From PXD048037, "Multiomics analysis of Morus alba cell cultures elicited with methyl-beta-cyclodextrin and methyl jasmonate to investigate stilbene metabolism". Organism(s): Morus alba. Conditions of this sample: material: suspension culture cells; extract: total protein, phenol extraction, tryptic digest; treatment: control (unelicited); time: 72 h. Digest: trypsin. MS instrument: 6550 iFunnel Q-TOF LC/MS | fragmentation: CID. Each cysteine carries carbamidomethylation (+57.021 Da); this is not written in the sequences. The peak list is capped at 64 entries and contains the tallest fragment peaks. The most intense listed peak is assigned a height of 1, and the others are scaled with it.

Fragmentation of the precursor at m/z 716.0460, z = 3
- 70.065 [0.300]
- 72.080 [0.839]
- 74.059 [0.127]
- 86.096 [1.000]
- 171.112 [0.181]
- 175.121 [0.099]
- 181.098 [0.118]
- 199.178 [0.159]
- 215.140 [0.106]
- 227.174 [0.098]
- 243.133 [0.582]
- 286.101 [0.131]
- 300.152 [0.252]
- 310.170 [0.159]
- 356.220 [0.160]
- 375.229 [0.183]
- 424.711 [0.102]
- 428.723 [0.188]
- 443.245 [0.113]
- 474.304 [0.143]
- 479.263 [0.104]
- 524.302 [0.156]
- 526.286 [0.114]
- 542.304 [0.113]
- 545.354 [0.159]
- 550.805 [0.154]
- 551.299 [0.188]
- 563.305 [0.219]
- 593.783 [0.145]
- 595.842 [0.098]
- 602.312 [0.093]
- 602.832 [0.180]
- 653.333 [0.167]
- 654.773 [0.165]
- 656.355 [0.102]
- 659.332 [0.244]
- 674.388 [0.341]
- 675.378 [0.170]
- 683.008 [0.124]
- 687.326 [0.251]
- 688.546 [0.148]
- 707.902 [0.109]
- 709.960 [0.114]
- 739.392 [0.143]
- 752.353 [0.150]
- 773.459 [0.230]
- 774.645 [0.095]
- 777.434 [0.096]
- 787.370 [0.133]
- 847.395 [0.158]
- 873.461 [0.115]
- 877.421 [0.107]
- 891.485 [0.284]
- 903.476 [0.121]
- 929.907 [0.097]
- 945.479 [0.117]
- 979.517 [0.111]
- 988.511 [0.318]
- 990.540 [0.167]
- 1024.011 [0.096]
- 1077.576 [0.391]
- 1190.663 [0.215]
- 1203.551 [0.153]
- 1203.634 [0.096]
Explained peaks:
P immonium 70.07
V immonium 72.08
T immonium 74.06
L/I immonium 86.10
b2 171.11
y1 175.12
y3 375.23
y4 474.30
y10 2+ 550.81
y6 674.39
y13 2+ 739.39
y7 773.46
b8 945.48
y17-H2O 2+ 979.52
y17 2+ 988.51
y18 2+ 1024.01
Candidate sequences:
1. VAPTYHLYTPSE(me)VEAVISR (prob. 85%)
Error: +2.6 ppm
Bonds covered: 10 of 18
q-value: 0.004
Protein: Proteasome subunit alpha type (L484_024735, W9RD00)
Position in protein: 228-246
Order taken from the database: P3-H6, L7-Y8, P10-E12, E14-A15, I17-S18